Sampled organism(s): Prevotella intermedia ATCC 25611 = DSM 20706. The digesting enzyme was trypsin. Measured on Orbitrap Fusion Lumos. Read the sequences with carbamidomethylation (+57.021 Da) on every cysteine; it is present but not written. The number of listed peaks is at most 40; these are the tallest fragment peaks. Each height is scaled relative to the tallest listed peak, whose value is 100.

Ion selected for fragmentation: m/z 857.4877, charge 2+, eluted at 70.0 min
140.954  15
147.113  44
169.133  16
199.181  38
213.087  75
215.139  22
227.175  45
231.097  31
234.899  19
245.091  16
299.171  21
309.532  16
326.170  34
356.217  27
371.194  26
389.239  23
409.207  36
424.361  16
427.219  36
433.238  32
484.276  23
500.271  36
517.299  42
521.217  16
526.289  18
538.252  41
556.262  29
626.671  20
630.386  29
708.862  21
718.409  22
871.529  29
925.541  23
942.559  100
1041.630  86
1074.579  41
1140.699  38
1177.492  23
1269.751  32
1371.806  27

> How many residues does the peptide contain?
It contains 15 residues.

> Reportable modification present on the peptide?
None to report.

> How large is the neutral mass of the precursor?
1712.961 Da. Working: subtract the proton mass 1.00728 from the m/z, then multiply by 2.

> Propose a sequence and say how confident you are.
ETLTEVVAQILQEIK
P(correct): 0.99
Close rivals: none

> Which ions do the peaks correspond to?
942.559: y8
1041.630: y9
213.087: b2-H2O
227.175: IL internal
147.113: y1
517.299: y4
199.181: IL-CO internal
1140.699: y10
427.219: b4-H2O
500.271: y4-NH3
326.170: b3-H2O
1269.751: y11
231.097: b2
630.386: y5
871.529: y7
556.262: b5-H2O
371.194: LQE internal
484.276: ILQE internal
389.239: y3
925.541: y8-NH3
215.139: TL internal
299.171: VAQ internal